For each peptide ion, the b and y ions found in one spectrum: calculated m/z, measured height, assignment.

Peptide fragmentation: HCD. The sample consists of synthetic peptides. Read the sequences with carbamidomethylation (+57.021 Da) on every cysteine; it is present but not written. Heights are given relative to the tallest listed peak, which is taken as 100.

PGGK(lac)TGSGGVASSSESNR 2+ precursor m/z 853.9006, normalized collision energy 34
(1194.535, 100) (y13);
(1295.582, 91) (y14);
(1050.481, 56) (y11);
(837.370, 54) (y8);
(412.219, 49) (b4);
(766.333, 37) (y7);
(1137.513, 37) (y12);
(993.460, 26) (y10);
(513.267, 14) (b5);
(175.119, 13) (y1);
(679.301, 13) (y6);
(376.194, 13) (y3);
(1609.741, 12) (y17);
(936.438, 11) (y9);
(212.103, 11) (b3);
(592.269, 10) (y5);
(155.081, 10) (b2);
(570.288, 7) (b6);
(870.432, 7) (b10);
(1552.720, 6) (y16);
(505.237, 6) (y4);
(289.162, 6) (y2);
(657.320, 6) (b7);
(771.363, 6) (b9);
(941.469, 5) (b11);
(1495.698, 4) (y15)

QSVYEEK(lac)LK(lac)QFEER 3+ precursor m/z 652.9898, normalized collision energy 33
(908.447, 100) (y6);
(708.331, 85) (y5);
(580.273, 65) (y4);
(1021.531, 60) (y7);
(175.119, 50) (y1);
(304.162, 36) (y2);
(433.204, 28) (y3);
(216.098, 16) (b2);
(315.166, 13) (b3);
(454.727, 11) (y6²⁺);
(936.431, 8) (b7);
(478.230, 7) (b4);
(736.315, 6) (b6)

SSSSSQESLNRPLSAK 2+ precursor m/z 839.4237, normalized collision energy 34
(985.579, 100) (y9);
(1114.621, 95) (y10);
(1329.712, 48) (y12);
(1163.529, 40) (b11);
(785.463, 39) (y7);
(1242.680, 39) (y11);
(305.182, 36) (y3);
(515.319, 34) (y5);
(175.071, 30) (b2);
(898.547, 28) (y8);
(147.113, 26) (y1);
(752.392, 22) (y14²⁺);
(671.420, 20) (y6);
(218.150, 20) (y2);
(708.876, 20) (y13²⁺);
(1503.776, 17) (y14);
(1416.744, 16) (y13);
(1531.735, 15) (b15);
(665.360, 12) (y12²⁺);
(1373.666, 12) (b13);
(693.269, 11) (b7);
(795.908, 11) (y15²⁺)

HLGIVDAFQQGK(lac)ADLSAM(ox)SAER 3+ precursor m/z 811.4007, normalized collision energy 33
(1437.749, 100) (b13);
(1066.483, 89) (y10);
(1366.711, 76) (b12);
(995.446, 66) (y9);
(767.335, 66) (y7);
(175.119, 63) (y1);
(981.515, 57) (b9);
(853.457, 46) (b8);
(706.388, 43) (b7);
(1323.621, 38) (y12);
(1166.595, 34) (b11);
(635.351, 32) (b6);
(680.303, 29) (y6);
(880.419, 28) (y8);
(462.231, 27) (y4);
(1109.574, 25) (b10);
(251.150, 23) (b2);
(421.256, 22) (b4);
(520.324, 17) (b5);
(353.698, 13) (b7²⁺);
(1451.679, 13) (y13);
(1029.502, 13) (b19²⁺);
(1266.599, 12) (y11);
(609.266, 12) (y5);
(304.162, 10) (y2);
(308.172, 9) (b3);
(375.199, 7) (y3);
(662.314, 7) (y12²⁺)

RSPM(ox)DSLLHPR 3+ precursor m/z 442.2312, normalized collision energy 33
(175.119, 100) (y1);
(522.315, 64) (y4);
(272.172, 49) (y2);
(409.231, 48) (y3);
(603.255, 26) (b5);
(690.288, 22) (b6);
(635.399, 11) (y5);
(205.119, 11) (y3²⁺);
(488.229, 8) (b4);
(261.661, 8) (y4²⁺);
(244.140, 8) (b2);
(244.618, 4) (b4²⁺)

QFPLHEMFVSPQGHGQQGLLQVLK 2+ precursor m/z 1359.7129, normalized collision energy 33
(1502.844, 100) (y14);
(818.390, 81) (b14²⁺);
(1589.876, 65) (y15);
(883.413, 58) (b7);
(1180.584, 58) (b21²⁺);
(1083.652, 55) (y10);
(1060.013, 54) (b19²⁺);
(487.324, 52) (y4);
(600.408, 47) (y5);
(1836.013, 47) (y17);
(1116.555, 41) (b20²⁺);
(770.513, 36) (y7);
(260.197, 36) (y2);
(1277.732, 34) (y12);
(1688.944, 31) (y16);
(147.113, 25) (y1)

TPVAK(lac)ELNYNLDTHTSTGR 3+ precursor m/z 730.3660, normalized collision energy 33
(874.401, 100) (y8);
(521.268, 81) (y5);
(759.374, 72) (y7);
(1101.528, 66) (y10);
(199.108, 66) (b2);
(987.485, 62) (y9);
(298.176, 56) (b3);
(658.327, 49) (y6);
(420.220, 43) (y4);
(1264.592, 42) (y11);
(1378.635, 39) (y12);
(369.213, 36) (b4);
(698.372, 31) (b6);
(175.119, 29) (y1);
(689.821, 25) (y12²⁺);
(946.461, 25) (y16²⁺);
(810.884, 24) (y14²⁺);
(380.191, 22) (y7²⁺);
(925.499, 22) (b8);
(746.363, 22) (y13²⁺);
(910.942, 21) (y15²⁺);
(569.329, 20) (b5);
(632.799, 20) (y11²⁺);
(329.667, 19) (y6²⁺);
(1491.719, 18) (y13);
(1620.761, 13) (y14);
(232.140, 13) (y2);
(551.268, 12) (y10²⁺);
(333.188, 12) (y3);
(811.456, 11) (b7);
(437.704, 9) (y8²⁺);
(995.995, 7) (y17²⁺);
(494.246, 7) (y9²⁺);
(1088.562, 6) (b9);
(463.253, 6) (b8²⁺);
(544.785, 4) (b9²⁺);
(1202.605, 3) (b10);
(1044.521, 3) (y18²⁺);
(928.955, 3) (b16²⁺);
(979.479, 3) (b17²⁺)

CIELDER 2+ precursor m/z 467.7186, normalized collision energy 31
(661.315, 100) (y5);
(304.162, 70) (y2);
(175.119, 39) (y1);
(532.273, 25) (y4);
(274.122, 17) (b2);
(419.188, 14) (y3);
(774.399, 11) (y6);
(403.165, 7) (b3);
(516.249, 1) (b4);
(631.276, 1) (b5)

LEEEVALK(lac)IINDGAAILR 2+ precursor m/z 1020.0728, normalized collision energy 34
(1055.621, 100) (y10);
(600.383, 79) (y6);
(1439.858, 70) (y13);
(1255.737, 70) (y11);
(942.537, 69) (y9);
(1368.821, 55) (y12);
(829.453, 42) (y8);
(243.134, 41) (b2);
(175.119, 28) (y1);
(984.525, 20) (b8);
(288.203, 18) (y2);
(501.219, 17) (b4);
(1538.927, 14) (y14);
(372.177, 14) (b3);
(784.409, 14) (b7);
(784.414, 14) (b14²⁺);
(671.325, 12) (b6);
(715.410, 11) (y7);
(472.324, 11) (y4);
(600.288, 9) (b5)

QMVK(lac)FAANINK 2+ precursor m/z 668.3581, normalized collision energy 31
(777.425, 100) (y7);
(147.113, 94) (y1);
(261.156, 92) (y2);
(260.106, 90) (b2);
(630.357, 87) (y6);
(559.320, 71) (y5);
(359.175, 65) (b3);
(488.283, 54) (y4);
(977.541, 29) (y8);
(374.240, 22) (y3);
(604.329, 20) (y10²⁺);
(848.433, 13) (b7);
(962.476, 2) (b8);
(1075.560, 1) (b9)

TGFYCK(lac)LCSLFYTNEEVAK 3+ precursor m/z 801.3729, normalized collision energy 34
(953.457, 100) (y8);
(1100.526, 93) (y9);
(790.394, 88) (y7);
(689.346, 46) (y6);
(147.113, 32) (y1);
(218.150, 30) (y2);
(317.218, 23) (y3);
(446.261, 23) (y4);
(306.145, 23) (b3);
(1300.642, 17) (y11);
(575.304, 15) (y5);
(469.208, 13) (b4);
(159.076, 10) (b2)

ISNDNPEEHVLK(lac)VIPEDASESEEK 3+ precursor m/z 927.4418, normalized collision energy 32
(1120.464, 100) (y10);
(724.854, 34) (b12²⁺);
(1248.585, 21) (b11);
(560.736, 16) (y10²⁺);
(147.113, 12) (y1);
(1135.501, 10) (b10);
(276.155, 8) (y2);
(1547.770, 7) (b13);
(1233.548, 7) (y11);
(201.123, 7) (b2);
(492.230, 7) (y4);
(311.140, 7) (y5²⁺);
(568.254, 6) (b10²⁺);
(621.273, 4) (y5);
(624.796, 4) (b11²⁺);
(774.389, 3) (b13²⁺);
(430.193, 3) (b4);
(544.236, 3) (b5);
(708.305, 3) (y6);
(518.720, 3) (b9²⁺);
(1080.526, 3) (b19²⁺);
(1448.702, 2) (b12);
(1332.617, 2) (y12);
(315.166, 2) (b3);
(1119.045, 2) (y19²⁺);
(1023.411, 2) (y9);
(1334.117, 1) (y23²⁺);
(766.870, 1) (y13²⁺);
(1253.085, 1) (b22²⁺);
(405.198, 1) (y3);
(1176.066, 1) (y20²⁺);
(899.374, 1) (b8);
(1005.997, 1) (y17²⁺);
(879.457, 1) (b15²⁺);
(203.103, 1) (y3²⁺)